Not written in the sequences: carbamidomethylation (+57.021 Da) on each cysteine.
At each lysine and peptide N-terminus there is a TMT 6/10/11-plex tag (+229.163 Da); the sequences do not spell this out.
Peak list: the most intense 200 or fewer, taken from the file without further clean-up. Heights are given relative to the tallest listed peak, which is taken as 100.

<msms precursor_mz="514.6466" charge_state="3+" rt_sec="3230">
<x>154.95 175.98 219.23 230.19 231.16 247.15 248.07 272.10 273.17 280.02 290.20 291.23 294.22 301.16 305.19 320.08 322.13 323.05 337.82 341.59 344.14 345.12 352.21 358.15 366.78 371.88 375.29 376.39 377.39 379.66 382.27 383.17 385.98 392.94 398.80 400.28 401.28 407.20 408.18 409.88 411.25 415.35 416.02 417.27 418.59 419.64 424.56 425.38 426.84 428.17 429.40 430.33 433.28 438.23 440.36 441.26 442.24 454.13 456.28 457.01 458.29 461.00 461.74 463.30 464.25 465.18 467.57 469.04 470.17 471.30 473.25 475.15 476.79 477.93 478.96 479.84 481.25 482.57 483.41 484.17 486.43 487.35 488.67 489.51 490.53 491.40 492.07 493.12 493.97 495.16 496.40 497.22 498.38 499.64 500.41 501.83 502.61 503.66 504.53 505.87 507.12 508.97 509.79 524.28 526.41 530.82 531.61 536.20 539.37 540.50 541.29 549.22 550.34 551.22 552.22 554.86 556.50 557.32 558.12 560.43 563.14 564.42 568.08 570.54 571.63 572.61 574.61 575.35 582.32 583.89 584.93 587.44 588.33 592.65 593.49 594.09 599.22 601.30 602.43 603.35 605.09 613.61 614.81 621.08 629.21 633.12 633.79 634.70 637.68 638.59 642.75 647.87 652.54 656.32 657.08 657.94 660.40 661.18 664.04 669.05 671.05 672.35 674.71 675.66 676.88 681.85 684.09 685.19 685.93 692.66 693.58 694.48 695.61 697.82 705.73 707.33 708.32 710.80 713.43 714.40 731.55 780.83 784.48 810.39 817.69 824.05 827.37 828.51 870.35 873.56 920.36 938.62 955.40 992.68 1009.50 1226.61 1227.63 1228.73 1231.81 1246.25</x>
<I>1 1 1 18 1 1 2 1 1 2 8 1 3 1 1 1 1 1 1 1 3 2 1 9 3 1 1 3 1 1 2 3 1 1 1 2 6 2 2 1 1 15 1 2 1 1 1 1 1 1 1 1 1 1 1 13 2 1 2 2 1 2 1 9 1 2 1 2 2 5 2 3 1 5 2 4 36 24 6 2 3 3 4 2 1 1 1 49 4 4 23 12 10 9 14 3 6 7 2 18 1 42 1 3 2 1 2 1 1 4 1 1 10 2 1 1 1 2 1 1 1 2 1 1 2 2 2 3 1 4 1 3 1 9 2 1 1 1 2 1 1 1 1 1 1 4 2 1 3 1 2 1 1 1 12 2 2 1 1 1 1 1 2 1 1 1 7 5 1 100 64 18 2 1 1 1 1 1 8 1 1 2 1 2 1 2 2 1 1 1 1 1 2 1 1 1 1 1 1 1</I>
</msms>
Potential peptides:
1. KQNYSSK, 0.98
Modifications: only the fixed ones; Calculated mass: 1540.9182 Da; Explained intensity: 14%; Cleavages seen: 6 of 6; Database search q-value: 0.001; Protein: Zinc finger C3H1 domain-containing protein (ZFC3H1, O60293); Location: 210-216; Precursor neutral mass: 1540.918 Da; Order taken from the database: none
Peaks accounted for:
b2^2 or y1-H2O 358.15
y1 376.39
b3^2 415.35
y2 463.30
y2 13C 464.25
precursor-H2O^3 508.97
b5^2 540.50
y3 550.34
y3 13C 551.22
b6^2 583.89
b1 587.44
b1 13C 588.33
y4 713.43
y4 13C 714.40
y5 827.37
y5 13C 828.51

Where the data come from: Species of origin: Homo sapiens. The study used BioID2 proximity labeling in intact cells to find proteins that selectively interact with the GTP-bound (active) form of Gαi1. Biotinylated proteins from cells expressing BioID2-tagged Gαi1 constructs, including a constitutively active mutant, were compared by TMT 10-plex quantitative proteomics. All conditions are multiplexed in one pooled, fractionated sample. Proteolysis: trypsin. Instrument and fragmentation method: Orbitrap Fusion, CID. Low-resolution MS/MS; allow 0.5 m/z on fragment masses.